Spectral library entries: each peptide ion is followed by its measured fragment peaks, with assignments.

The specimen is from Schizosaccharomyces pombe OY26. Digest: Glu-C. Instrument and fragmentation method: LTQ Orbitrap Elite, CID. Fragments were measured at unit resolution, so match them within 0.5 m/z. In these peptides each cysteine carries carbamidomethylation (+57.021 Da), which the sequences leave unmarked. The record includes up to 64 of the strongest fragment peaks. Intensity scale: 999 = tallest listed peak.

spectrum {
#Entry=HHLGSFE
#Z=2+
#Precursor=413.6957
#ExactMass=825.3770
119.99/183 [F immonium] 129.96/117 [y1-H2O] 147.94/510 [y1] 207.04/67 235.03/66
245.10/40 255.16/67 257.31/61 257.97/117 266.68/74
269.11/81 274.10/76 275.07/312 [b2] 277.04/64 [y2-H2O] 295.14/542 [y2]
296.06/74 308.18/71 308.96/49 317.14/531 317.79/106
322.21/52 324.99/55 326.21/999 331.14/317 331.78/41
336.11/105 [y6-H2O++] 340.23/352 [b6++] 348.88/55 355.47/61 359.14/47
368.35/63 370.14/293 [b3-H2O] 371.10/60 [b3-H2O iso1] 377.08/92 378.06/75
382.10/115 [y3] 383.64/47 386.60/40 387.23/42 388.17/156 [b3]
421.19/66 [y4-H2O] 439.21/47 [y4] 445.21/192 [b4] 459.50/43 463.21/38
464.20/41 474.53/43 496.17/39 497.15/40 498.10/45
501.75/58 514.28/539 515.22/114 532.22/503 [b5] 533.24/117 [b5 iso1]
542.60/58 545.92/49 546.68/52 552.25/127 [y5] 651.26/44 [a6]
661.31/407 [b6-H2O] 662.30/125 [b6-H2O iso1] 679.34/885 [b6] 680.32/218 [b6 iso1]
}
Reliability: confident, 99%

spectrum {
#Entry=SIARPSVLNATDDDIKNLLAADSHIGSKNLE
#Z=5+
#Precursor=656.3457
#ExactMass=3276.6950
300.14/19 328.12/22 412.99/62 443.11/18 469.56/24
470.22/32 492.91/52 505.36/62 506.06/27 544.24/50
545.26/27 550.72/27 556.01/19 584.18/76 585.61/24
586.28/29 592.44/30 608.62/69 610.16/33 612.45/20
613.41/21 614.68/28 621.14/43 621.76/203 [y12++] 629.28/18
678.12/94 [y13++] 679.24/20 680.21/29 685.41/41 711.37/115 [b7]
712.41/41 [b7 iso1] 723.68/131 [y20+++] 727.37/23 729.24/22 751.62/25
756.90/101 757.52/308 [y21+++] 761.24/21 761.99/58 765.58/36
766.27/313 767.30/35 768.20/36 770.49/999 771.66/26
775.11/56 781.04/231 [y22+++] 791.60/37 [y15++] 811.89/18 812.55/20
813.26/117 818.47/42 819.11/529 [y23+++] 824.56/58 [b8] 825.55/26 [b8 iso1]
849.38/22 851.40/19 857.10/52 868.24/25 869.24/19
906.30/84 [b17++] 962.96/79 983.32/33 984.31/29
}
Reliability: confident, 99%

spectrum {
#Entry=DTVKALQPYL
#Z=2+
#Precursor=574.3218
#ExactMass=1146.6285
233.03/134 261.02/128 295.06/36 [y2] 298.03/25 [b3-H2O] 378.84/26
392.20/613 [y3] 393.13/39 [y3 iso1] 427.19/95 [b4-NH3] 441.16/41 444.10/18
481.67/29 486.01/19 494.72/92 500.16/46 502.21/38 [y4-H2O]
507.93/28 508.82/69 510.16/21 515.36/15 517.50/13
520.25/127 [y4] 521.42/17 [y4 iso1] 525.09/21 533.45/17 535.80/14
538.32/28 540.50/24 542.85/13 546.99/25 610.46/14
628.32/189 [b6] 629.31/24 [b6 iso1] 631.22/17 634.68/14 637.56/14
642.28/22 645.51/15 653.84/47 656.20/16 658.53/13
671.12/16 677.06/40 680.17/17 682.58/26 683.22/32
688.93/37 693.90/17 701.45/16 704.62/28 710.08/55
715.99/90 716.89/15 721.52/29 722.32/14 723.17/24
737.00/23 738.40/50 [b7-H2O] 739.35/47 756.35/999 [b7] 757.37/80 [b7 iso1]
787.73/46 832.59/34 [y7] 931.51/13 1016.52/19 [b9]
}
Reliability: confident, 99%

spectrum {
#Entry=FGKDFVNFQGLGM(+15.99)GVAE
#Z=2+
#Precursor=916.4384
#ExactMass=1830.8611
333.22/124 [b3] 368.21/140 432.10/197 448.31/218 [b4] 467.38/202
513.33/301 531.24/189 543.37/176 579.25/350 [y6] 595.23/267 [b5]
641.30/130 642.28/228 667.54/127 676.30/155 [b6-H2O] 692.47/179 [y7]
694.34/999 [b6] 695.51/226 [b6 iso1] 725.72/166 735.46/131 748.47/131
749.38/501 [y8] 761.30/166 765.40/213 784.62/259 788.44/135
790.27/332 791.41/186 793.32/211 793.98/163 799.06/453
802.30/147 806.38/158 807.54/290 [b15++] 808.32/607 [b7] 809.34/187 [b7 iso1]
811.20/141 834.40/392 843.21/152 859.49/268 867.11/134
875.51/125 877.38/456 [y9] 879.38/146 884.60/591 920.55/187
937.20/132 938.61/296 955.48/673 [b8] 956.42/125 [b8 iso1] 1024.53/465 [y10]
1066.57/202 [b9-NH3] 1067.56/139 [b9-NH3 iso1] 1083.56/938 [b9] 1084.52/365 [b9 iso1] 1120.71/150
1138.52/511 [y11] 1139.49/214 [y11 iso1] 1140.59/148 1236.72/227 1237.61/194 [y12]
1253.63/916 [b11] 1254.65/500 [b11 iso1] 1310.92/195 1384.68/145 [y13]
}
Reliability: confident, 99%

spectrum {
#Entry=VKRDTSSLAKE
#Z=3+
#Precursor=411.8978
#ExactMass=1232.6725
128.97/338 130.09/166 147.97/476 [y1] 188.97/243 200.09/198 [a2]
214.33/112 235.06/184 250.11/349 [b4++] 276.12/173 [y2] 312.90/166
317.68/249 [y6++] 321.35/252 326.08/147 327.04/206 328.27/190
333.31/114 335.10/171 337.27/112 338.37/111 344.31/226 [b6++]
347.26/765 [y3] 356.52/141 360.94/149 363.27/290 368.16/372 [y7++]
369.08/999 370.28/328 373.23/162 376.00/893 376.91/150
378.72/167 379.46/186 380.97/166 384.57/390 385.58/111
430.37/215 435.73/141 444.24/187 [b8++] 460.20/240 [y4] 461.39/116
463.86/240 465.82/238 470.80/125 479.92/455 [b9++] 488.33/116
494.34/189 499.44/537 [b4] 504.04/415 [y9++] 529.19/125 531.75/127
533.95/115 535.00/299 [b10-H2O++] 542.89/207 543.78/512 [b10++] 544.62/233
547.32/481 [y5] 549.91/145 553.01/576 559.53/160 568.04/603 [y10++]
588.30/171 634.35/932 [y6] 635.49/261 [y6 iso1] 958.49/273 [b9]
}
Reliability: confident, 99%